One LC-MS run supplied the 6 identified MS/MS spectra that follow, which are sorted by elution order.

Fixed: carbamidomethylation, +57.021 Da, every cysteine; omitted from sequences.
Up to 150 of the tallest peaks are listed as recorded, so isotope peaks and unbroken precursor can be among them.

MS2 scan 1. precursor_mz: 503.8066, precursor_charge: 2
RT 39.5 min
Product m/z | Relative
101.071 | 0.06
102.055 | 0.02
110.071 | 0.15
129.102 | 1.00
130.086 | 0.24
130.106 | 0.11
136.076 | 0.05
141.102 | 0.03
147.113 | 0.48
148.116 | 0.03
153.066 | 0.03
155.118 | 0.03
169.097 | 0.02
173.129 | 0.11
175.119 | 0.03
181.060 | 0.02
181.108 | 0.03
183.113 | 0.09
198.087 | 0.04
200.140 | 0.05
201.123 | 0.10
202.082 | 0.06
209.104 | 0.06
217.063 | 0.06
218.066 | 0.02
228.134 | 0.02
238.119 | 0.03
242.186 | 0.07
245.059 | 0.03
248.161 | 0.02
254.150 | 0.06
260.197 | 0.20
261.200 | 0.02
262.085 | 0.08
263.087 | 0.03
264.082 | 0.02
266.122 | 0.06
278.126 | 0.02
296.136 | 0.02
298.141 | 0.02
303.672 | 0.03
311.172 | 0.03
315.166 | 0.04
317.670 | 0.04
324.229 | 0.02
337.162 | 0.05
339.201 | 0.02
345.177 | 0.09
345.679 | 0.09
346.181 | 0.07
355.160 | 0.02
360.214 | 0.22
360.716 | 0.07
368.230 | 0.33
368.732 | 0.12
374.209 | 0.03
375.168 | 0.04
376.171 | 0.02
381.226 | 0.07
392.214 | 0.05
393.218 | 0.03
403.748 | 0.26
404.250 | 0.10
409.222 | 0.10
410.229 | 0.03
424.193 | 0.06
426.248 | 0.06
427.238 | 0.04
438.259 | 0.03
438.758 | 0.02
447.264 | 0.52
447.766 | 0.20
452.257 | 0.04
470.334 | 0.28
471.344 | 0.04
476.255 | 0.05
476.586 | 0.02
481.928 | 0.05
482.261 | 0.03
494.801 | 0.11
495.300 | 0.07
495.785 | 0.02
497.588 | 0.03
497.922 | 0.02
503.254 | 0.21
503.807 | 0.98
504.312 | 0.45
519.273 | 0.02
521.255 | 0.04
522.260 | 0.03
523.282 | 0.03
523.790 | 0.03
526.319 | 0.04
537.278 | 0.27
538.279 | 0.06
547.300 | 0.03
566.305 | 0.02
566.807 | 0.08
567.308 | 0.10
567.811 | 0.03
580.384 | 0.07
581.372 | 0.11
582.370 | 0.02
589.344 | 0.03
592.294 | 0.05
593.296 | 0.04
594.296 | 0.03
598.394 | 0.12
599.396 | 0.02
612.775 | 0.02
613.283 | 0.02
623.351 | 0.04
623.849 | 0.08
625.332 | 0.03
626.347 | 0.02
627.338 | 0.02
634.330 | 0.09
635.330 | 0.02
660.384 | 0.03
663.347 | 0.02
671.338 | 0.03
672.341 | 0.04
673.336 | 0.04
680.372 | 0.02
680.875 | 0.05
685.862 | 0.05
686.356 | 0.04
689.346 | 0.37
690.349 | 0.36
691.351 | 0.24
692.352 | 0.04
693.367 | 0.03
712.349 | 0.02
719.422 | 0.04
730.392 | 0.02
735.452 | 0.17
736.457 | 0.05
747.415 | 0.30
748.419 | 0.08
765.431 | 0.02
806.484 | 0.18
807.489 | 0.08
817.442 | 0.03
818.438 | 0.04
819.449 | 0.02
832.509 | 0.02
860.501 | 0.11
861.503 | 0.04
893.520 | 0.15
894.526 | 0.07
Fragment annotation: imm(Q) (101.071); imm(H) (110.071); y(1)-H2O (129.102); y(1)-NH3 (130.086); y(1)-H2O iso1 (130.106); y(1) (147.113); y(1) iso1 (148.116); a(2) (173.129); internal AH-CO (181.108); b(2)-H2O (183.113); b(2) (201.123); internal AH (209.104); y(2)-H2O (242.186); b(3)-H2O (254.150); y(2) (260.197); y(2) iso1 (261.200); internal SAH-H2O (278.126); internal SAH (296.136); b(6)^2 (317.670); internal PII (324.229); internal AHQ (337.162); internal QPI (339.201); y(6)^2 (368.230); y(6)^2 iso1 (368.732); b(7)^2 (374.209); a(4) (381.226); y(7)^2 (403.748); y(7)^2 iso1 (404.250); b(4) (409.222); b(4) iso1 (410.229); internal SAHQ (424.193); y(8)-H2O^2 (438.259); y(8)-H2O^2 iso1 (438.758); y(8)^2 (447.264); y(8)^2 iso1 (447.766); y(4) (470.334); p-H2O^2 (494.801); p-H2O^2 iso1 (495.300); p^2 (503.807); p^2 iso1 (504.312); b(5)-H2O (519.273); b(5) (537.278); b(5) iso1 (538.279); y(5)-NH3 (581.372); y(5)-NH3 iso1 (582.370); y(5) (598.394); y(5) iso1 (599.396); b(6) (634.330); b(6) iso1 (635.330); a(7) (719.422); b(7)-NH3 (730.392); y(6) (735.452); y(6) iso1 (736.457); b(7) (747.415); b(7) iso1 (748.419); y(7) (806.484); y(7) iso1 (807.489); a(8) (832.509); b(8) (860.501); b(8) iso1 (861.503); y(8) (893.520); y(8) iso1 (894.526)
Assignment: LSAHQPIIK
Match probability: 99%
Calculated mass: 1005.5971 Da; Precursor mass error: +1.5 ppm
Likely interfering peptide: M(ox)NLSNLKPAEGSTK/3 at m/z 502.59, with y(2) (248.161); b(2) (262.085); b(3) (375.168); y(4) (392.214); y(5) (521.255); y(6) (592.294); y(7) (689.346); y(8) (817.442)

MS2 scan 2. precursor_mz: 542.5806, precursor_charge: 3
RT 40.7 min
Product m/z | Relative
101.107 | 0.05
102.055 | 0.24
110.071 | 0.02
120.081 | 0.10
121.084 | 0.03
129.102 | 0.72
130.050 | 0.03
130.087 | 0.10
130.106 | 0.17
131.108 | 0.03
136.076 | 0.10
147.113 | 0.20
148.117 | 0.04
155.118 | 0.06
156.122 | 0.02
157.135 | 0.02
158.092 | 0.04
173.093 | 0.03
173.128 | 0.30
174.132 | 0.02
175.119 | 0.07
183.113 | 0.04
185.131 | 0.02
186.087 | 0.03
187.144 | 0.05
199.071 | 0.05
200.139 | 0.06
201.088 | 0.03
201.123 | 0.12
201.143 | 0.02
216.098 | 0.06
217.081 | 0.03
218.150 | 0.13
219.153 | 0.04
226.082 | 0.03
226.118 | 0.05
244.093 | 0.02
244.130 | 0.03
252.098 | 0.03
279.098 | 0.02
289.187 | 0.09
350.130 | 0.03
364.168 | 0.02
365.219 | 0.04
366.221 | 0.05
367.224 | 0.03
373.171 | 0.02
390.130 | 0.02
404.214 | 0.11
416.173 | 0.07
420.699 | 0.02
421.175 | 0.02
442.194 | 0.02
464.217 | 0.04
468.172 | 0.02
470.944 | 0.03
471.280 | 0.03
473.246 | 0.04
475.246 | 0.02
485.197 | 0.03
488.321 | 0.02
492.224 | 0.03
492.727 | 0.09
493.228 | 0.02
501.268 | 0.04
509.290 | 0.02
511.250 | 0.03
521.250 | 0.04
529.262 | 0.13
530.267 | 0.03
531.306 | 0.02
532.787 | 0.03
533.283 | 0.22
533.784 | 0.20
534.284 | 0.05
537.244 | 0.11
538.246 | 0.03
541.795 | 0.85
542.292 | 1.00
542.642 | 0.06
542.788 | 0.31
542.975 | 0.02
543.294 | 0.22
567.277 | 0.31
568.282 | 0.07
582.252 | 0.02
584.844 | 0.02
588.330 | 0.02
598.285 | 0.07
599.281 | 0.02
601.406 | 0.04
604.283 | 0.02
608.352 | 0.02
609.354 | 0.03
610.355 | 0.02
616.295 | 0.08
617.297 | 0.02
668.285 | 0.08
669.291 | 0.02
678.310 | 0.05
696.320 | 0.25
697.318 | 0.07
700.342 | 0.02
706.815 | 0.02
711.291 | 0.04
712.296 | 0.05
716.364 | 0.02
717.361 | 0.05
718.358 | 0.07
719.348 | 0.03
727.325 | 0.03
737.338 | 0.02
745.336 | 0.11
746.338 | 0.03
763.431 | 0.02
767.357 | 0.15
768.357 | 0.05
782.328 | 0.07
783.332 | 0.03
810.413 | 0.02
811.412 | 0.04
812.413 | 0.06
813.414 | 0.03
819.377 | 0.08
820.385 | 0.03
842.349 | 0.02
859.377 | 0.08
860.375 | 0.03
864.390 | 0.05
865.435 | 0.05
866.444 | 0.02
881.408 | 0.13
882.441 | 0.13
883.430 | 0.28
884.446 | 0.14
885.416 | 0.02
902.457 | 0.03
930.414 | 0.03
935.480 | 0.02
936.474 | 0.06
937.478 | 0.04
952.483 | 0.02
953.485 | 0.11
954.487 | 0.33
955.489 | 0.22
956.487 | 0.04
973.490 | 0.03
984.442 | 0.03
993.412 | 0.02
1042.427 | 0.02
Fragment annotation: imm(K) (101.107); imm(E) (102.055); y(1)-H2O (129.102); y(1)-NH3 (130.087); y(1)-H2O iso1 (130.106); y(1)-H2O iso2 (131.108); imm(Y) (136.076); y(1) (147.113); y(1) iso1 (148.117); y(2)-H2O (200.139); y(2)-NH3 (201.123); y(2)-H2O iso1 (201.143); y(2) (218.150); y(2) iso1 (219.153); b(2)-H2O (226.118); b(2) (244.130); y(3) (289.187); b(7)-H2O^2 (364.168); b(7)^2 (373.171); y(4) (404.214); b(4) (416.173); internal YDAA (421.175); a(5) (501.268); b(5)-H2O (511.250); b(5) (529.262); b(5) iso1 (530.267); y(5) (567.277); y(5) iso1 (568.282); b(6)-H2O (598.285); b(6) (616.295); b(6) iso1 (617.297); y(6)-H2O (678.310); y(6) (696.320); y(6) iso1 (697.318); b(7)-H2O (727.325); b(7) (745.336); b(7) iso1 (746.338); y(7) (767.357); y(7) iso1 (768.357); b(8)-NH3 (842.349); b(8) (859.377); b(8) iso1 (860.375); y(8) (881.408); b(9) (930.414); y(9)-NH3 (993.412); b(10)-NH3 (1042.427)
Assignment: DKGDLSENAEYDAAK
Match probability: 99%
Calculated mass: 1624.7217 Da; Precursor mass error: -1.0 ppm

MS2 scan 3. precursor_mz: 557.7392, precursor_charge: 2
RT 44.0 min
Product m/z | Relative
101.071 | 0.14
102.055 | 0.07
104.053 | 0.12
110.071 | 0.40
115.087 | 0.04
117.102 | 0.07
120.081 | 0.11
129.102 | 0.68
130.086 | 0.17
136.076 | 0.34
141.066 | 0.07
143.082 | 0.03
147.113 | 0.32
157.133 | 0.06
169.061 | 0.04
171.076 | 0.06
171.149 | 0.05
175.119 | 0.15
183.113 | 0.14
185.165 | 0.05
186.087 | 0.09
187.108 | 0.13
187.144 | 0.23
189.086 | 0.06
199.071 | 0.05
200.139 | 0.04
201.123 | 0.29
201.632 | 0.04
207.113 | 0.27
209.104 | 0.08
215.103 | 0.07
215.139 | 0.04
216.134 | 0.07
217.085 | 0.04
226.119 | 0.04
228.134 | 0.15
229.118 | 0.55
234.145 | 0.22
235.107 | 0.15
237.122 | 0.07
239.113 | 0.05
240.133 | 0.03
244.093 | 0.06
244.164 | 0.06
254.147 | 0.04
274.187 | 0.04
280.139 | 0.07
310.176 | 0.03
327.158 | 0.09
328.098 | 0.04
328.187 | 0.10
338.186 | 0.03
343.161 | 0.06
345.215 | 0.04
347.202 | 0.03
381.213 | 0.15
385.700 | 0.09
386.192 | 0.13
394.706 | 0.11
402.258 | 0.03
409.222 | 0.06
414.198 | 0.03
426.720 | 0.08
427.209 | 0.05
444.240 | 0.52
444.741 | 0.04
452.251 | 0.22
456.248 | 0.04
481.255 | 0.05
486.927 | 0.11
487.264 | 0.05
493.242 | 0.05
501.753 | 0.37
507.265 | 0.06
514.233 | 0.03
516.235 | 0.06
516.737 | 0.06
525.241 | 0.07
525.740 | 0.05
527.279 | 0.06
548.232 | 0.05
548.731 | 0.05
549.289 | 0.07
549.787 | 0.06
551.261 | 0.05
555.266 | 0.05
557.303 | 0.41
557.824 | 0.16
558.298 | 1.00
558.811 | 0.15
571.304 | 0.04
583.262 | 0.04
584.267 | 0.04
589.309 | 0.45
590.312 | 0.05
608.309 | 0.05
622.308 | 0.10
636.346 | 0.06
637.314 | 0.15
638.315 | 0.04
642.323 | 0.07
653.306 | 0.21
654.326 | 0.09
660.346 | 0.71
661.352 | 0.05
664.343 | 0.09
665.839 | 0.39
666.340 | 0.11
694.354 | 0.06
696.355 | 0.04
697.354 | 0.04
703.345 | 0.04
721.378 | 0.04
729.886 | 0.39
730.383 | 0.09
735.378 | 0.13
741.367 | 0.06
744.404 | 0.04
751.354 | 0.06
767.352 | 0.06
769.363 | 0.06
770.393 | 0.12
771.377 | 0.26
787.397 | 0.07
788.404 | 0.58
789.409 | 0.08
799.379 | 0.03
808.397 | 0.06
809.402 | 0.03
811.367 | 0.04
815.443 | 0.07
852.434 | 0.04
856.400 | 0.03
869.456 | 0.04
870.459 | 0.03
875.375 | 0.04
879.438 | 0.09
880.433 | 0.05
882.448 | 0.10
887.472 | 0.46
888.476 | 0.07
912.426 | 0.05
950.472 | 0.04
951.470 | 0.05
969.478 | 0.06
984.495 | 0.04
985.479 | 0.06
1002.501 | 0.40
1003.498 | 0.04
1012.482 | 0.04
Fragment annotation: a(1) (102.055); imm(M) (104.053); imm(Y) (136.076); y(1) (175.119); a(2) (189.086); b(2)-H2O (199.071); b(2) (217.085); y(5)^2 (327.158); y(2) (338.186); y(3) (409.222); p-CH4SO^2 (525.740); y(5) (653.306); y(6) (767.352)
Assignment: ESMNPM(ox)AYR
Match probability: 85%
Close rivals: ESM(ox)NPMAYR [5%]
Calculated mass: 1113.4583 Da; Precursor mass error: +5.0 ppm
Likely interfering peptide: LDVQAHAFSK/2 at m/z 558.29, with y(1) (147.113); b(2) (229.118); y(2) (234.145); b(3) (328.187); y(3) (381.213); y(4) (452.251); b(4) (456.248); y(5) (589.309); y(6) (660.346); b(6) (664.343); b(7) (735.378); y(7) (788.404); b(8) (882.448); y(8) (887.472); b(9) (969.478); y(9) (1002.501)

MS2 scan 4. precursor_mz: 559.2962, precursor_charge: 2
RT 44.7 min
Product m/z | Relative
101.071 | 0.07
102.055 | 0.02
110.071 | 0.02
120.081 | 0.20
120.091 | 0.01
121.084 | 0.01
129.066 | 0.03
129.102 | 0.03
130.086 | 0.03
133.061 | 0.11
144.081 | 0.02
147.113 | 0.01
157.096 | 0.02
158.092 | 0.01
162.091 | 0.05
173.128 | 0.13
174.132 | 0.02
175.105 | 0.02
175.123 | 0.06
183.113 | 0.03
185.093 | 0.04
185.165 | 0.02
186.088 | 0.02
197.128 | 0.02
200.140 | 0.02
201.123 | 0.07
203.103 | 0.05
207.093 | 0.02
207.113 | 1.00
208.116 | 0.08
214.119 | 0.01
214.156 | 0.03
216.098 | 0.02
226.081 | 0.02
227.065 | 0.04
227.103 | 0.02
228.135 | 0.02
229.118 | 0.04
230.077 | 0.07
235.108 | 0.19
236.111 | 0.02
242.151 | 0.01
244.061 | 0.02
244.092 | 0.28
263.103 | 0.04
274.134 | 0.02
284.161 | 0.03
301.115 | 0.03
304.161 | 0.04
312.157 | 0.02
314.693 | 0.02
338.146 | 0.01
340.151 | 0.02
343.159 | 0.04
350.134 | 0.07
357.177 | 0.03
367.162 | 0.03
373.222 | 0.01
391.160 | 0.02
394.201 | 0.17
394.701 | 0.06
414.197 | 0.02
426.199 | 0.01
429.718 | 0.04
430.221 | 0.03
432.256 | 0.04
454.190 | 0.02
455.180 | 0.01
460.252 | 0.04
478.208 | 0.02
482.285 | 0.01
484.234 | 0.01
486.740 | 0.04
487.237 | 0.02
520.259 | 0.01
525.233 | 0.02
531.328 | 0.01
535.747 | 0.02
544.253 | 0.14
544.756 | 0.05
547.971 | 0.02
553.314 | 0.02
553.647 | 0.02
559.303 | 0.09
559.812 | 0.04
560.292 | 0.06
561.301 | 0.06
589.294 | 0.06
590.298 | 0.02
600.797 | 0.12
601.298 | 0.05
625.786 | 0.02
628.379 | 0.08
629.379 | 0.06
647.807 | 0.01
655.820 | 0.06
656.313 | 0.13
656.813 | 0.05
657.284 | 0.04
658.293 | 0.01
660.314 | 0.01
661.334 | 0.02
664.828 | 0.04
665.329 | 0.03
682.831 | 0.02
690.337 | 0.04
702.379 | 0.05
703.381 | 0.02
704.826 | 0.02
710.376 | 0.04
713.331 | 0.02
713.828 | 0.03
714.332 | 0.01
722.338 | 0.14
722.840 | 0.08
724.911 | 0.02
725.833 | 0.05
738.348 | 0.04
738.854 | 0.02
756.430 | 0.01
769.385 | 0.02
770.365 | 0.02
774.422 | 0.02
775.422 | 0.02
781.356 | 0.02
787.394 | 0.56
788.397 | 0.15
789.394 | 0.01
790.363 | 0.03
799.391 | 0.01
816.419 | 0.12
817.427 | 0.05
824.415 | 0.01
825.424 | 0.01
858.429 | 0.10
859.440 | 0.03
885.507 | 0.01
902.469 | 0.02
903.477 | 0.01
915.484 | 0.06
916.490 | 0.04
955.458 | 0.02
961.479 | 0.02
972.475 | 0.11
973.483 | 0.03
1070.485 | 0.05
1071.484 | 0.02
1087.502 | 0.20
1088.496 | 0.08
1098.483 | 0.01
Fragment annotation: imm(E) (102.055); y(1)-NH3 (158.092); b(2)-H2O (185.093); b(2) (203.103); b(3)-H2O (284.161); y(3) (373.222); y(4) (460.252); y(5) (589.294); y(5) iso1 (590.298); y(6) (702.379); y(6) iso1 (703.381); y(7)-NH3 (799.391); y(7) (816.419); y(7) iso1 (817.427); y(8) (915.484); y(8) iso1 (916.490)
Assignment: TTVNLESTPR
Match probability: 90%
Calculated mass: 1116.5775 Da; Precursor mass error: +0.3 ppm

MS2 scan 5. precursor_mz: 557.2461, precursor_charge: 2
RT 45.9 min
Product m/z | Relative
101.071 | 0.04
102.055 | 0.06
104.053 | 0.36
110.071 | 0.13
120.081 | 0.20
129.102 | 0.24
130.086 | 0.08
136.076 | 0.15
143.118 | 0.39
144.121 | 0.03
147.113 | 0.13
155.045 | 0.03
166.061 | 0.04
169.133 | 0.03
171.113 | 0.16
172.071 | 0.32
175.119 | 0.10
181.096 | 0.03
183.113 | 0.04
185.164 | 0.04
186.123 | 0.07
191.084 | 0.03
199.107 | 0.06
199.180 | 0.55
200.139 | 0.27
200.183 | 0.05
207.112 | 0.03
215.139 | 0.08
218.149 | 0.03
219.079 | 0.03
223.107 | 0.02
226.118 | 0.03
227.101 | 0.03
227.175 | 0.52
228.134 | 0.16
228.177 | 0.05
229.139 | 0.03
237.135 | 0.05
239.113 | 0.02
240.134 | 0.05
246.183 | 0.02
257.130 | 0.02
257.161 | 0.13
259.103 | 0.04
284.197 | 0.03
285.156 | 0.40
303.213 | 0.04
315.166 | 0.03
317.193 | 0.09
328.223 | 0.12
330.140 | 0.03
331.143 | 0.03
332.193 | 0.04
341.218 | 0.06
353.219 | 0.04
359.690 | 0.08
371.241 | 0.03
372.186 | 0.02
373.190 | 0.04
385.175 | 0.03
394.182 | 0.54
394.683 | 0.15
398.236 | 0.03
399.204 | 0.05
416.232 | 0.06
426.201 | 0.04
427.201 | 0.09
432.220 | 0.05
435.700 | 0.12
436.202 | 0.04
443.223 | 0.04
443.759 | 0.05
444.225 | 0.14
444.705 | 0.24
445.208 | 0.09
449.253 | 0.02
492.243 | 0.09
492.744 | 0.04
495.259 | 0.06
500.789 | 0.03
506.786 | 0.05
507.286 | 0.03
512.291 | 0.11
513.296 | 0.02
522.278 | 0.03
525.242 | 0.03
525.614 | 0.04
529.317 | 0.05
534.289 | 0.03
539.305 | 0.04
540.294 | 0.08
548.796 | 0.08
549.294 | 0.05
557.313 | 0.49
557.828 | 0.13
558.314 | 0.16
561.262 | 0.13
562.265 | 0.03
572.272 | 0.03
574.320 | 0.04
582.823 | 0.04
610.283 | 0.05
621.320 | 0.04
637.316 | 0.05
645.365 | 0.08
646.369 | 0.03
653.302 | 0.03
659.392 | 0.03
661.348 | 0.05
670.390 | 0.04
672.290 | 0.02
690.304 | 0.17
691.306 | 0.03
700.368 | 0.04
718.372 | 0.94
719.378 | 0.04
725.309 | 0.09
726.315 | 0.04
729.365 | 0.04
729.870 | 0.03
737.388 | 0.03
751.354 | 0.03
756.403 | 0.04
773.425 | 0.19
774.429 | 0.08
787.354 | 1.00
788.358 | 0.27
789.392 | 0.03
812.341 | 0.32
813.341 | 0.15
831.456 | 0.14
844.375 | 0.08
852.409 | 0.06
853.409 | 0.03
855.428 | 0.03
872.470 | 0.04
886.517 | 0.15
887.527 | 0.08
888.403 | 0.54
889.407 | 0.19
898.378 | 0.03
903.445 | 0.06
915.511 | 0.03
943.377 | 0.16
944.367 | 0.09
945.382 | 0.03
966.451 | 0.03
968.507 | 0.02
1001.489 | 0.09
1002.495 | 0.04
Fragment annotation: imm(M) (104.053); y(1)-H2O (129.102); y(1)-NH3 (130.086); imm(Y) (136.076); a(2) (143.118); a(2) iso1 (144.121); y(1) (147.113); b(2) (171.113); y(2)-H2O (200.139); y(2) (218.149); y(3)-NH3 (315.166); y(3) (332.193); y(4) (495.259); y(5) (610.283); y(6) (725.309); y(6) iso1 (726.315); y(7) (812.341); y(7) iso1 (813.341); y(8) (943.377)
Assignment: GLMSDDYNAK
Match probability: 99%
Calculated mass: 1112.4808 Da; Precursor mass error: -2.9 ppm
Likely interfering peptide: ILTPEEDAAR/2 at m/z 557.79, with y(1) (175.119); b(2) (227.175); y(3) (317.193); b(3) (328.223); y(4) (432.220); y(5) (561.262); y(6) (690.304); y(7) (787.354); y(8) (888.403); y(9) (1001.489)

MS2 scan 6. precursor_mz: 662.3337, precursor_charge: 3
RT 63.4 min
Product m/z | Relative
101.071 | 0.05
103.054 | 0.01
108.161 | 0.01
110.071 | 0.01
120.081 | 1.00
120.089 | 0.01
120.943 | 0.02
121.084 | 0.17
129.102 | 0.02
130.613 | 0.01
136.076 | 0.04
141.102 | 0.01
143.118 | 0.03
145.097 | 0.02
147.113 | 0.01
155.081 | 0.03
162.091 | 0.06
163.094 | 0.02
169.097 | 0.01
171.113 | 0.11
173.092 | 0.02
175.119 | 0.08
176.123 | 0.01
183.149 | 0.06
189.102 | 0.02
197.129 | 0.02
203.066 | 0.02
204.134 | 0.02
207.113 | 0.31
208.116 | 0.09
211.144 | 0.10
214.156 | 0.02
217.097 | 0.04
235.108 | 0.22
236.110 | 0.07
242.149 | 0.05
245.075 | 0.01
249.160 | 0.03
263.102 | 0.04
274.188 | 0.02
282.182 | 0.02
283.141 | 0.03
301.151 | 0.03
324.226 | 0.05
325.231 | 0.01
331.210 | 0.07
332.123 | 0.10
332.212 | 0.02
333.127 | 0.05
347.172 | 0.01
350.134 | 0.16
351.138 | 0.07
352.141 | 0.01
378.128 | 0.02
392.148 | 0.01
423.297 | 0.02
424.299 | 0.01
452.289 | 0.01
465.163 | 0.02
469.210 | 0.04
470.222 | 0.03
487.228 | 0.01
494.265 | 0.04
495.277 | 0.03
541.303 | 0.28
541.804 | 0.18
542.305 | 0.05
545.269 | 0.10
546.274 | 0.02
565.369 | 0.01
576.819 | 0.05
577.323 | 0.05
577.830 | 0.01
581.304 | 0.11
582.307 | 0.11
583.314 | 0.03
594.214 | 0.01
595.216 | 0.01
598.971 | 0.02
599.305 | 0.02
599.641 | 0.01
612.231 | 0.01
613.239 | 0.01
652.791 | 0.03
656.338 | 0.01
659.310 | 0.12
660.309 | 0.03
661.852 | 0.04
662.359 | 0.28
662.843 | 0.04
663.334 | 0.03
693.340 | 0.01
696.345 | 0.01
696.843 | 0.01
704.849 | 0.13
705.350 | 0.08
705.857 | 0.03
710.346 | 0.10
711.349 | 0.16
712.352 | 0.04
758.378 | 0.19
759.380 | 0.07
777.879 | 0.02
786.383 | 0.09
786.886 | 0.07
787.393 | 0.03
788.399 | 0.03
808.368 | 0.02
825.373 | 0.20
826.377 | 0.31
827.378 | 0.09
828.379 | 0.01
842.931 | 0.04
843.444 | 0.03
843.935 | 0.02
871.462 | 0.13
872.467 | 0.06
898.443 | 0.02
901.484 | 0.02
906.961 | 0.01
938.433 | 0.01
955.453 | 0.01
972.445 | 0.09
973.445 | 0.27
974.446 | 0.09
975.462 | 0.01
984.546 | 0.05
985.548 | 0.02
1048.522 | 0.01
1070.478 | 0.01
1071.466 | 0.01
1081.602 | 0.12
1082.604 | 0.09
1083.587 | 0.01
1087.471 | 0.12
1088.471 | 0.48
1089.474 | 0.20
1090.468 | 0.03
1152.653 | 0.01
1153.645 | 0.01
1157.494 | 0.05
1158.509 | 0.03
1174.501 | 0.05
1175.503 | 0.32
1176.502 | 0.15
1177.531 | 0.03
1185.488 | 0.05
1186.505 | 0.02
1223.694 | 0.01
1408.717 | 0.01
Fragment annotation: imm(Q) (101.071); imm(F) (120.081); imm(F) iso1 (121.084); y(1)-H2O (129.102); imm(Y) (136.076); a(2) (145.097); y(1) (147.113); b(2)-H2O (155.081); b(2) (173.092); y(2) (204.134); b(3)-H2O (283.141); b(3) (301.151); y(11)^2 (656.338); y(12)-NH3^2 (696.345); y(12)-NH3^2 iso1 (696.843); y(12)^2 (704.849); y(12)^2 iso1 (705.350); y(12)^2 iso2 (705.857); b(13)^2 (777.879); y(13)^2 (786.383); y(13)^2 iso1 (786.886); y(13)^2 iso2 (787.393); b(14)-NH3^2 (826.377); y(14)^2 (842.931); y(15)-NH3^2 (898.443); y(15)^2 (906.961); y(12) (1408.717)
Assignment: ATQIYPNDFRAYNNLGK
Match probability: 90%
Calculated mass: 1983.9803 Da; Precursor mass error: -0.5 ppm
Likely interfering peptide: FSDFDESYGVR/2 at m/z 661.29, with y(1) (175.119); b(2) (235.108); y(2) (274.188); y(3) (331.210); b(3) (350.134); y(5) (581.304); b(5) (612.231); y(6) (710.346); y(7) (825.373); y(8) (972.445); y(9) (1087.471); y(10) (1174.501)

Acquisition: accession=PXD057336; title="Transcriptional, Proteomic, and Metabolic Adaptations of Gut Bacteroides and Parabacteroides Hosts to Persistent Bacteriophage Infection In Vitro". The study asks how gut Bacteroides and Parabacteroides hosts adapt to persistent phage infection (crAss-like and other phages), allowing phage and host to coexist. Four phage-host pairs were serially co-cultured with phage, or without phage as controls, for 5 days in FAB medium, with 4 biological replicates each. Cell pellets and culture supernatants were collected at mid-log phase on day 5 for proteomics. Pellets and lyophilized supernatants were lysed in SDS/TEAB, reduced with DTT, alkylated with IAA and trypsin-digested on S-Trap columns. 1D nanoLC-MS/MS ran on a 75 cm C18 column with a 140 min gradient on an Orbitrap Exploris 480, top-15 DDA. For digestion, trypsin was used. Fragmentation was carried out by HCD, with Orbitrap Exploris 480 as the instrument.